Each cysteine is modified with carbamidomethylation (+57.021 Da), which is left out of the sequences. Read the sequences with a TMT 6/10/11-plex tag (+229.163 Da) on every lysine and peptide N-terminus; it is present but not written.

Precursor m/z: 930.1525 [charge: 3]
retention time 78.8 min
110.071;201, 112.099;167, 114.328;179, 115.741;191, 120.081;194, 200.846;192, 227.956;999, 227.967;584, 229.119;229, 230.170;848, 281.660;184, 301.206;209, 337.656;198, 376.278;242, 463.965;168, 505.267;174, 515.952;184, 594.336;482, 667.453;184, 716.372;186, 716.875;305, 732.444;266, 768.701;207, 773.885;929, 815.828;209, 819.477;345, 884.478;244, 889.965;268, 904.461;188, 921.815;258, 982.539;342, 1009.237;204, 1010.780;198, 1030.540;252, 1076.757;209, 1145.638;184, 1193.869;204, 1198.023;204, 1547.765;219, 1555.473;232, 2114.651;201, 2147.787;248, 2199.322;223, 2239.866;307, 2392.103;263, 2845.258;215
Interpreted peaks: 376.28 (y1 +K) | 732.44 (y4 +LEN) | 819.48 (y5 +S) | 982.54 (y6 +Y) | 594.34 (b7^2) | 716.37 (b9^2 +ED) | 773.89 (b10^2 +D) | 120.08 (imm(F)) | 230.17 (cleaved tag) | 716.88 (b9^2 isotope)
Peptide matches:
1. EGLKGEDEDDLFYSLENK: 0.90
PTMs: only the fixed ones
Chemical formula: C115[13C]12H197N24[15N]3O42
Mass error: -2.4 ppm
Explained intensity: 32%
Protein: RE02581p (Nrd1, Q5U158)
Organism: Drosophila melanogaster
Observed mass: 2787.436 Da
Residues the ladder does not order: E1-D7, E8-D9, L11-F12, L15-N17

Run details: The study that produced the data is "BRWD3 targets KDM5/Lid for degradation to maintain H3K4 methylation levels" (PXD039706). Species: Drosophila melanogaster. Recorded for this sample: material: embryos; time: 18-24 h after egg laying; extract: anti-HA immunoprecipitation; mixed conditions: BRWD3-HA IP and Oregon-R control IP, 3 replicates each. Proteins were proteolysed with trypsin. MS/MS on Orbitrap Fusion, fragmentation by HCD.